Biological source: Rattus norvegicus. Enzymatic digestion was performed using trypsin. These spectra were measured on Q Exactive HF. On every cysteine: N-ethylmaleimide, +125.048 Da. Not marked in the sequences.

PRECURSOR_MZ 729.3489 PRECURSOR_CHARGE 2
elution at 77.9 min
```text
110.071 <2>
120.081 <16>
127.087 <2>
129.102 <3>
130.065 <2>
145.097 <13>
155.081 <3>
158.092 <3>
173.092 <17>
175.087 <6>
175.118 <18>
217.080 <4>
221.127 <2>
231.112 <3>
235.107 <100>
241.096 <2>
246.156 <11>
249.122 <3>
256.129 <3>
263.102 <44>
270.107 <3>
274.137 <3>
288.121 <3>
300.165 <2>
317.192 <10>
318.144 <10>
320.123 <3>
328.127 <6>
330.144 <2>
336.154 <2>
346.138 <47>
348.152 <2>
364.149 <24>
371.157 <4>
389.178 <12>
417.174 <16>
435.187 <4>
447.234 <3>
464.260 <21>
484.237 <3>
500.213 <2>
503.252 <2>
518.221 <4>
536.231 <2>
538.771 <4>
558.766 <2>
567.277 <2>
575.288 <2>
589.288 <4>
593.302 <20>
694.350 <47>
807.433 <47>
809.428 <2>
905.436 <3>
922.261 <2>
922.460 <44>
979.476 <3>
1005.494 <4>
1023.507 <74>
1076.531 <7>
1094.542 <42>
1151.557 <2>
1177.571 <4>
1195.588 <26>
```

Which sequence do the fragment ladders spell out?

Precursor m/z = 729.3489, charge = 2+, neutral mass = 1456.683 Da.

y series | from C-terminus | start H2O + H+ (19.018):
y1 175.118: +156.100 = R
y2 246.156: +71.038 = A
y3 317.192: +71.036 = A
y4 464.260: +147.068 = F
y5 593.302: +129.042 = E
y6 694.350: +101.048 = T
y7 807.433: +113.083 = L/I
y8 922.460: +115.027 = D
y9 1023.507: +101.047 = T
y10 1094.542: +71.035 = A
y11 1195.588: +101.046 = T
The last y ion falls 262.10 short of MH+, which corresponds to a gap (could be D + F, in either order)

The b series goes from the N-terminus, and its starting value is a proton (1.007):
b2 263.102: +262.095 = a gap (could be D + F, or M + M, in either order)
b3 364.149: +101.047 = T
b4 435.187: +71.038 = A
b5 536.231: +101.044 = T

Putting the steps together: (262.095 Da)TATDLTEFAAR. This is not a full sequence. Any L could be I.

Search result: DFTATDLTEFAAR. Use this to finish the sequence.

262.095: DF, 262.095 by calculation
Calculated mass 1456.683 Da; observed 1456.683 Da.

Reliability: firm, 99%
Marked peaks: 175.12 y1, 246.16 y2, 317.19 y3, 464.26 y4, 593.30 y5, 694.35 y6, 807.43 y7, 922.46 y8, 1023.51 y9, 1094.54 y10, 1195.59 y11, 263.10 b2, 364.15 b3, 435.19 b4, 536.23 b5, 158.09 y1-NH3, 300.17 y3-NH3, 447.23 y4-NH3, 575.29 y5-H2O, 905.44 y8-NH3, 1005.49 y9-H2O, 503.25 y9-H2O 2+, 1076.53 y10-H2O, 538.77 y10-H2O 2+, 1177.57 y11-H2O, 589.29 y11-H2O 2+, 346.14 b3-H2O, 417.17 b4-H2O, 518.22 b5-H2O, 235.11 a2, 336.15 a3, 145.10 int(TA-CO), 155.08 int(TA-H2O), 173.09 int(TA), 217.08 int(TD), 221.13 int(FT-CO), 231.11 int(FT-H2O), 249.12 int(FT), 256.13 int(TAT-H2O), 270.11 int(ATD-H2O), 274.14 int(TAT), 288.12 int(ATD), 330.14 int(EFA-H2O), 348.15 int(EFA), 120.08 imm F